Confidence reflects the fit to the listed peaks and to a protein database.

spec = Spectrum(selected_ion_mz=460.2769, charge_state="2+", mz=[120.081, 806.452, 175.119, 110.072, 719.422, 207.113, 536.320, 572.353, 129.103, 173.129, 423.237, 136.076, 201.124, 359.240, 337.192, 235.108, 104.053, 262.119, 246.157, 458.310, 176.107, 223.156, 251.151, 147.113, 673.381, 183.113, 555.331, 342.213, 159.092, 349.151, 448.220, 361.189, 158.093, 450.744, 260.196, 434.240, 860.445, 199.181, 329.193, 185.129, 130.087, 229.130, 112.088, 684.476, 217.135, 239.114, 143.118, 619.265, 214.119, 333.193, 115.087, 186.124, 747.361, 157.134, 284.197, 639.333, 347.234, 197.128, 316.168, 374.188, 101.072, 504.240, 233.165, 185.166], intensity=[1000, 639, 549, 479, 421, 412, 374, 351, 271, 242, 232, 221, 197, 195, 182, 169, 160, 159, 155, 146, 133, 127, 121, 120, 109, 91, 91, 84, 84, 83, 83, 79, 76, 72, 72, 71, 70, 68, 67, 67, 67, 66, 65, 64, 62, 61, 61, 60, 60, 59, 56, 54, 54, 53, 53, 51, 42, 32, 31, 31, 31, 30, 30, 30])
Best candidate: ISFNVLAR (prob. 0.90)
Mods: none; Molecular formula: C42H70N12O11; Precursor error: +11.5 ppm; Explained intensity: 59%; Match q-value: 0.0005
Ions assigned: 112.088 imm. R-NH3, 120.081 imm. F, 157.134 int LA-CO, 158.093 y1-NH3, 173.129 a2, 175.119 y1, 183.113 b2-H2O, 185.129 int LA, 186.124 int NV-CO, 201.124 b2, 207.113 int SF-CO, 214.119 int NV, 229.130 y2-NH3, 235.108 int SF, 246.157 y2, 262.119 int FN, 284.197 int VLA, 342.213 y3-NH3, 349.151 int SFN, 359.240 y3, 361.189 int FNV, 448.220 int SFNV, 458.310 y4, 555.331 y5-NH3, 572.353 y5, 719.422 y6, 806.452 y7

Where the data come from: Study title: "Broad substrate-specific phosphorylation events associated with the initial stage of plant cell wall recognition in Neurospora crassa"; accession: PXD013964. Sample origin: Neurospora crassa. Sample details: strain: FGSC 2489; genotype: wild type; medium: Vogel's salts, pre-grown on 2% sucrose; treatment: cellobiose; dose: 0.5%; time: 2 minute. Proteolysis: trypsin. Note that the instrument was Q Exactive.